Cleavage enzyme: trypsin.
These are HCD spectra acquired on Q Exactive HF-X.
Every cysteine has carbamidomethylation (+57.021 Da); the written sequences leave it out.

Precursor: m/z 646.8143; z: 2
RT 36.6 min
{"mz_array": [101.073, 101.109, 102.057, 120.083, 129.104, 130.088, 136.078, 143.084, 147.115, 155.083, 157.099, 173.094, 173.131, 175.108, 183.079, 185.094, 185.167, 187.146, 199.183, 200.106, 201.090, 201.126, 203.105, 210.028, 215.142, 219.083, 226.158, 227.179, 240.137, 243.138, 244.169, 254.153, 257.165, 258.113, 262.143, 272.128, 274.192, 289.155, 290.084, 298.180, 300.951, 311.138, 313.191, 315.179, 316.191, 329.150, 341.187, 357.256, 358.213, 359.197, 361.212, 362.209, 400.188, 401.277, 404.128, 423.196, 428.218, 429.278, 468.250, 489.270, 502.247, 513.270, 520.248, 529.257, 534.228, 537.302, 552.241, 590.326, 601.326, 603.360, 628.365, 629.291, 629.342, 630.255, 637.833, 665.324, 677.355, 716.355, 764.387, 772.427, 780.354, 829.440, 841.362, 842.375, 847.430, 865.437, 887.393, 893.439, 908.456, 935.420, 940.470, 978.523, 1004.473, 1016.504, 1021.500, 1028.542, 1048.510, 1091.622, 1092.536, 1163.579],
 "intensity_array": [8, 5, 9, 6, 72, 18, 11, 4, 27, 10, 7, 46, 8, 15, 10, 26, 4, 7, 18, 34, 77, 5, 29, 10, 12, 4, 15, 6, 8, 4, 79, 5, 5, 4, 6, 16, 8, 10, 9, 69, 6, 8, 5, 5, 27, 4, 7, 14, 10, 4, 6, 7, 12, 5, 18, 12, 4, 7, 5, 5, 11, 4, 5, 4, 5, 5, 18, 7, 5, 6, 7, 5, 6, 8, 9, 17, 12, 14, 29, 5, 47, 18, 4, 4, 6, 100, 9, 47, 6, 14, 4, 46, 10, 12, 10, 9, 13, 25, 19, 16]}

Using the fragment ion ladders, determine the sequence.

Neutral mass 1291.614 Da (precursor m/z 646.8143, 2+).

Beginning at water plus a proton (19.018), read the y ions from the C-terminus:
y1 147.115: +128.097 = K
y3 423.196: +276.081 = a gap (could be E + M(+15.99), in either order)
y4 552.241: +129.045 = E
y5 665.324: +113.083 = L/I
y6 780.354: +115.030 = D
y7 893.439: +113.085 = L/I
y8 1021.500: +128.061 = Q
y9 1092.536: +71.036 = A
Whole peptide (MH+) minus the last y ion: 200.09 = a gap (could be A + E, in either order)

b ladder from the N-terminus, baseline proton = 1.007:
b2 201.090: +200.083 = a gap (could be A + E, in either order)
b3 272.128: +71.038 = A
b4 400.188: +128.060 = Q
b5 513.270: +113.082 = L/I

Reading, N- to C-terminus: <200.083>AQLDLE<276.081>K (unresolved stretches are given as masses). Leu and Ile weigh the same, so both are written L.

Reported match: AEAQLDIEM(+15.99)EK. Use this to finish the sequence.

200.083 Da is AE, whose residues add up to 200.080.
276.081 Da is M(+15.99)E, whose residues add up to 276.078.
Whole peptide: calculated 1291.597 Da, measured 1291.614.

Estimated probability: 99%
Peak identities:
101.073	imm(Q)
101.109	imm(K)
102.057	imm(E)
129.104	y1-H2O
130.088	y1-NH3
147.115	y1
173.094	a2
183.079	b2-H2O
201.090	b2
272.128	b3
311.138	int(EAQ-H2O)
313.191	int(AQL)
329.150	int(EAQ)
359.197	y3-CH4SO
400.188	b4
423.196	y3
428.218	int(AQLD)
502.247	y8-H2O^2
513.270	b5
534.228	y4-H2O
552.241	y4
601.326	y5-CH4SO
665.324	y5
716.355	y6-CH4SO
780.354	y6
829.440	y7-CH4SO
893.439	y7
1004.473	y8-NH3
1021.500	y8
1028.542	y9-CH4SO
1092.536	y9
Likely interfering peptide: KFEDNSVDLPK (2+, m/z 646.34): y2 244.169, y3 357.256, b4 520.248, y7 772.427, b8 935.420, y9 1016.504, b9 1048.510, y10 1163.579